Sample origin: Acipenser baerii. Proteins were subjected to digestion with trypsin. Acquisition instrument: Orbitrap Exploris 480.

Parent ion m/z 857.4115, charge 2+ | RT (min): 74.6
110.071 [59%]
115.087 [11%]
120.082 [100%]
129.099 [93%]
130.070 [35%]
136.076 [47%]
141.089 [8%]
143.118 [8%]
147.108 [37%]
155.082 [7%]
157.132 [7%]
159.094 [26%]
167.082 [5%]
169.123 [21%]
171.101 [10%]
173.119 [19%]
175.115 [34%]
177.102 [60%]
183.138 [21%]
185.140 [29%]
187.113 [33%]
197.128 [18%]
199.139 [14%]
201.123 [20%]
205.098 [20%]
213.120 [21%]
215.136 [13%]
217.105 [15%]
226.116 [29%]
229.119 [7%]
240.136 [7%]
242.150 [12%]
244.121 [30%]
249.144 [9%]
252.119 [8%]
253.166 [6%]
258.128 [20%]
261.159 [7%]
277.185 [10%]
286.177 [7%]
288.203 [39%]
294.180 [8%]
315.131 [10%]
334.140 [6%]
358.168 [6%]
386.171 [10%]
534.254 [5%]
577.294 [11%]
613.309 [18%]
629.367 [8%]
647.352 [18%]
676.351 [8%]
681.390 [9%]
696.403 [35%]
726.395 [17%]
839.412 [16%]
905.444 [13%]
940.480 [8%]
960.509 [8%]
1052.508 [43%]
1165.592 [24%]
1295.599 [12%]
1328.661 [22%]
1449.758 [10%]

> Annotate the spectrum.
{"y2 +IR": 288.20, "y5 +PFD": 647.35, "y7 +EE": 905.44, "y8 +F": 1052.51, "y9 +I": 1165.59, "y10 +Y": 1328.66, "b4": 315.13, "b5 +A": 386.17, "immonium F": 120.08, "immonium Y": 136.08}

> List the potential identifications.
GADAAYIFEEPFDIR
Estimated probability: 0.99

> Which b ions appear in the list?
b4 and b5.